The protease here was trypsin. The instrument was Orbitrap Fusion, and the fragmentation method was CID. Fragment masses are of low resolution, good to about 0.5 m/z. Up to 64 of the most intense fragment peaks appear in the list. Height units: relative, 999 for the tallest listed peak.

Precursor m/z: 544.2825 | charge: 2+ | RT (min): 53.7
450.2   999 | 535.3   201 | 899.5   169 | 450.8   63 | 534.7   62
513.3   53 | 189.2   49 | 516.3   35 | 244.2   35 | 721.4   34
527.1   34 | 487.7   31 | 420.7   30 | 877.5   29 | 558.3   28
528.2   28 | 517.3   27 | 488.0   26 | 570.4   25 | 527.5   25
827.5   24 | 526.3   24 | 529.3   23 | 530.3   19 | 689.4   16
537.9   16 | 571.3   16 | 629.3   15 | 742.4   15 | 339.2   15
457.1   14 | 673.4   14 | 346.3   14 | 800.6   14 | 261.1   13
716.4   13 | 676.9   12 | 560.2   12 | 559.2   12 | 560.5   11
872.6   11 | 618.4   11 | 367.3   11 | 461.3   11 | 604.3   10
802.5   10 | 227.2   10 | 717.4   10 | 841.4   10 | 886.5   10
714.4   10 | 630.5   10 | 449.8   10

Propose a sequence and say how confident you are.
TSPELDALGGK
Confidence in the match: 0.99

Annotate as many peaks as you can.
189.2 b2 | 244.2 y3-17 | 450.2 y9^2 | 535.3 p-18^2 | 827.5 b8 | 899.5 y9

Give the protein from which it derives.
Protochlorophyllide reductase (AB1Y20_007409, A0AB34IXR2), residues 128 to 138.

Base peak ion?
m/z: 450.2 | Ion: y9^2 | Description: the last 9 residues (PELDALGGK), charge 2+